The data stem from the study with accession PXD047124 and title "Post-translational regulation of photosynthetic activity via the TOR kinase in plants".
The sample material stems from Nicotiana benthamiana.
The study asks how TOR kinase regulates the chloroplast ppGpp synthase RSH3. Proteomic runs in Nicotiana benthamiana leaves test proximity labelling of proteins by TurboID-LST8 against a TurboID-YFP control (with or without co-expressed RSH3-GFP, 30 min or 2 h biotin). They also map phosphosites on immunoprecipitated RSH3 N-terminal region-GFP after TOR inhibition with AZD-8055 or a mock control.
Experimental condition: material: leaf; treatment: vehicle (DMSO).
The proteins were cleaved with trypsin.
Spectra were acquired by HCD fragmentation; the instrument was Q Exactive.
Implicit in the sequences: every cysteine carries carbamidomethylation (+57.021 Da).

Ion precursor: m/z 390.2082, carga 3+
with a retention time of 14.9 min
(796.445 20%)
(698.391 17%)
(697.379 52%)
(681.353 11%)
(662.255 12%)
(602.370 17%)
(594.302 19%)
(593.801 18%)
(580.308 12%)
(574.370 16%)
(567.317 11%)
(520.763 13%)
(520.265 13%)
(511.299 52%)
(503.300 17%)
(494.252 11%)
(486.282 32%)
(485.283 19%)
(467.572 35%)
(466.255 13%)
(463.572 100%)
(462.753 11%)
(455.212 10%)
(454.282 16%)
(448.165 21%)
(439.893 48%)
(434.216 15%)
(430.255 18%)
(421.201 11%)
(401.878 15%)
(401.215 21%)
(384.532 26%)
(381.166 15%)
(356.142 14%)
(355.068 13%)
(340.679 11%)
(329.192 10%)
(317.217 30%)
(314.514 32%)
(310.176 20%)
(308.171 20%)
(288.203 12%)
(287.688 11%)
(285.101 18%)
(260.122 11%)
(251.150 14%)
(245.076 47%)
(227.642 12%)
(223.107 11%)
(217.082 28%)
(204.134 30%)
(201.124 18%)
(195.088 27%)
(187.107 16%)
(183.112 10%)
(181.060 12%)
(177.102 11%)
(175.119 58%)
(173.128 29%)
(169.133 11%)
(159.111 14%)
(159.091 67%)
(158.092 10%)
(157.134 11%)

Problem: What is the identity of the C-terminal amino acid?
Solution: K (lysine).

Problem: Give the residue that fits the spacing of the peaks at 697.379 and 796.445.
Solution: The difference is 99.066, which corresponds to valine (V), residue mass 99.068.

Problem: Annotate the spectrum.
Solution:
- y2, 204.13
- y3, 317.22
- y3^2, 159.11
- y4, 454.28
- y4^2, 227.64
- y5, 511.30
- y6, 697.38
- y7, 796.45
- y9^2, 520.76
- y2-17, 187.11
- y6-17^2, 340.68
- b3-17, 356.14
- b4-17, 455.21
- precursor-17^3, 384.53
- internal GHL, 308.17
- internal WGH, 381.17
- internal WGHL, 494.25
- imm W, 159.09

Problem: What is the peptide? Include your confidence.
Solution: KDEVWGHLGK
Chance of being right: 99%

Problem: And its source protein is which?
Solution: Protein decapping 5 isoform X1 (LOC104230931, A0A1U7WQD6, Nicotiana sylvestris), residues 469 to 478 (not unique: other genes encoding it, 2).

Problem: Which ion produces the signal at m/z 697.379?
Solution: The ion at m/z 697.379 is y6, corresponding to the last 6 residues (WGHLGK), charge 1+.

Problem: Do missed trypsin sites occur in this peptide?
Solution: The missed-cleavage count is 1, with no cut after K1.

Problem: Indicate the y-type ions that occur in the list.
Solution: y2, y3, y4, y5, y6, y7 and y9.